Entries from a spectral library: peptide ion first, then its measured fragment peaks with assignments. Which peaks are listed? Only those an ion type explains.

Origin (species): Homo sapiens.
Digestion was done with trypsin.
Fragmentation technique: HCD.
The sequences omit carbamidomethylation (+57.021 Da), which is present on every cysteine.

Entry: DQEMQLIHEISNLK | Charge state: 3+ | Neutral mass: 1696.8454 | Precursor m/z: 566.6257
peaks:
840.460 1000 = y7;
244.094 1000 = b2;
727.892 841 = y12++;
420.733 750 = y7++;
589.335 738 = y10-NH3++;
663.368 643 = y11++;
703.401 600 = y6;
227.067 491 = b2-NH3;
718.890 476 = y12-H2O++;
953.541 466 = y8;
389.150 380 = internal-QEM;
147.113 341 = y1;
719.381 326 = y12-NH3++;
533.819 311 = y9++;
461.271 302 = y4;
588.841 284 = y10-H2O++;
1066.631 272 = y9;
371.138 269 = internal-QEM-H2O;
260.107 260 = internal-MQ;
597.851 260 = y10++;
129.103 251 = y1-H2O;
574.357 243 = y5;
130.086 237 = y1-NH3;
226.083 236 = b2-H2O;
477.279 139 = y8++;
110.072 133 = imm(H);
373.138 129 = b3;
502.233 105 = internal-EMQL;
260.196 94 = y2;
201.123 93 = internal-IS;
215.140 87 = internal-EI-CO;
243.134 79 = internal-EI
Match confidence: 0.99

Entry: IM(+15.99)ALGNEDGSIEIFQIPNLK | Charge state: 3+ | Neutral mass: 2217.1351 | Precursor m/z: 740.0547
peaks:
120.081 1000 = imm(F);
471.292 832 = y4;
101.071 538 = imm(Q);
389.218 413 = internal-IFQ;
147.113 261 = y1;
242.150 249 = internal-ALG;
859.503 224 = y7;
129.102 214 = y1-H2O;
102.055 172 = imm(E);
197.129 146 = b2-CH4SO;
584.376 145 = y5;
130.086 136 = y1-NH3;
332.163 117 = b3;
325.186 111 = internal-IPN;
986.424 111 = b10-H2O;
260.197 99 = y2;
972.586 97 = y8;
1101.635 90 = y9;
261.127 81 = b2;
695.411 77 = y6-NH3;
518.259 65 = internal-EIFQ;
1004.431 59 = b10;
445.251 58 = b4;
454.268 54 = y4-NH3
Match confidence: 0.99

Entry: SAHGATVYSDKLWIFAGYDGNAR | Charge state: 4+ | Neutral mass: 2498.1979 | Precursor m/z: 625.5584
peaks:
752.332 1000 = y7;
120.081 955 = imm(F);
532.250 932 = y5;
136.076 802 = imm(Y);
417.222 698 = y4;
823.368 576 = y8;
708.849 376 = b13++;
695.319 272 = y6;
615.812 215 = b12++;
970.446 187 = y9;
159.092 172 = imm(W);
606.302 111 = b7-H2O;
787.378 111 = b8;
110.072 102 = imm(H);
989.440 101 = b10;
300.171 93 = internal-LW;
296.136 84 = b3;
874.411 79 = b9;
424.194 70 = b5
Match confidence: 0.99